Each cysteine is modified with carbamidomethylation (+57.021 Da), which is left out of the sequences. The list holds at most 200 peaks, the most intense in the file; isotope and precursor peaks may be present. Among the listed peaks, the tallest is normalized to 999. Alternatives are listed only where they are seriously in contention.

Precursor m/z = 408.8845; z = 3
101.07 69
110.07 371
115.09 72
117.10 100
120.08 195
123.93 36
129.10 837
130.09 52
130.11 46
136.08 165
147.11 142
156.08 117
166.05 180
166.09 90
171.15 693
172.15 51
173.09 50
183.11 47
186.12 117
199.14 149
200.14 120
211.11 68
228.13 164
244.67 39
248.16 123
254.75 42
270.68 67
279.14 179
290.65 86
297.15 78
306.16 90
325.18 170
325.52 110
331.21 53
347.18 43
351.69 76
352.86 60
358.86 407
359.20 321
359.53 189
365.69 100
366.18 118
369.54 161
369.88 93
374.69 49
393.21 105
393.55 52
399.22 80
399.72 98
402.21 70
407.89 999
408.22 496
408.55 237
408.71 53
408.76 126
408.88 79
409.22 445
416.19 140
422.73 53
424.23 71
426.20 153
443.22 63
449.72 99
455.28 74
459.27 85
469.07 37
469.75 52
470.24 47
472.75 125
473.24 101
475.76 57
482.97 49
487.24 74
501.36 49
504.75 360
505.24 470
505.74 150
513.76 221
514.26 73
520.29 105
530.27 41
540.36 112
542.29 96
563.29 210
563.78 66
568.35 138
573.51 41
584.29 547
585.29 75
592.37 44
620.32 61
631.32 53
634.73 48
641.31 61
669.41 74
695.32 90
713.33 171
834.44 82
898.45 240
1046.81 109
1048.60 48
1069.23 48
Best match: VVQGKEPAHLM(+15.99) (firm, 99%)
Modifications: oxidation on M11
Calculated monoisotopic mass: 1223.6332 Da
Precursor error: -1.3 ppm
Bond coverage: 9 of 10
Taxon: Homo sapiens
Observed mass: 1223.632 Da
Peaks accounted for: imm(Q) = 101.07, imm(H) = 110.07, y1 = 166.05, a2 = 171.15, a2 iso1 = 172.15, b2 = 199.14, y2 = 279.14, internal PAH = 306.16, precursor^3 = 408.88, y3 = 416.19, internal QGKE = 443.22, y8^2 = 449.72, y4 = 487.24, y9-18^2 = 504.75, y9-17^2 = 505.24, y9-17^2 iso1 = 505.74, y9^2 = 513.76, y9^2 iso1 = 514.26, y5-64 = 520.29, y10^2 = 563.29, y5 = 584.29, y5 iso1 = 585.29, y6-18 = 695.32, y6 = 713.33, y8 = 898.45

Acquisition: This one is from Homo sapiens. These are HCD spectra.